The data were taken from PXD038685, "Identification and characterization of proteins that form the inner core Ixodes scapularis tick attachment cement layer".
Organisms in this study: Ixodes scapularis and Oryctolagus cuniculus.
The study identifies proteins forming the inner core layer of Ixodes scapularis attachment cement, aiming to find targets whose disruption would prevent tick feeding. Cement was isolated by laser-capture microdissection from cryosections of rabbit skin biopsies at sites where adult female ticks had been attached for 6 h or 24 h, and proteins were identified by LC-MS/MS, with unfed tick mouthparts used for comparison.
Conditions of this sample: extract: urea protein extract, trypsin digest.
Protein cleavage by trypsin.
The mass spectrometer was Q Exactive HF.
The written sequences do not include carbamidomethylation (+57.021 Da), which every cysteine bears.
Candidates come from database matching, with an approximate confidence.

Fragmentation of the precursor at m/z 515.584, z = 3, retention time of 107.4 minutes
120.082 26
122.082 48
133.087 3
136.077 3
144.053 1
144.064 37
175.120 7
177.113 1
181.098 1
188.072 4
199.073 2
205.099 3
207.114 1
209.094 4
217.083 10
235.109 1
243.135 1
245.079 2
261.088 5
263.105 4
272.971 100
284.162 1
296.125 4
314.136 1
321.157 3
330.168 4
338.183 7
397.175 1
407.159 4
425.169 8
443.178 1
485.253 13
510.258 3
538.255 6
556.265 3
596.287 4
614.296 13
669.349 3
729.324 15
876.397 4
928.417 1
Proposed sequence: EPSEILFDEFYR
How sure: confident
Alternative assignments: none in contention
Theoretical neutral mass: 1543.7195 Da
Share of listed intensity explained: 35%
Order not fixed by the main ion series: E1-S3
Fragment annotation:
- imm F, 120.082
- imm Y, 136.077
- y1, 175.120
- b2-H2O, 209.094
- b3-H2O, 296.125
- b3, 314.136
- y2-NH3, 321.157
- internal SEI, 330.168
- y2, 338.183
- b4-H2O, 425.169
- b4, 443.178
- y3, 485.253
- b5-H2O, 538.255
- b5, 556.265
- y4-H2O, 596.287
- y4, 614.296
- b6, 669.349
- y5, 729.324
- y6, 876.397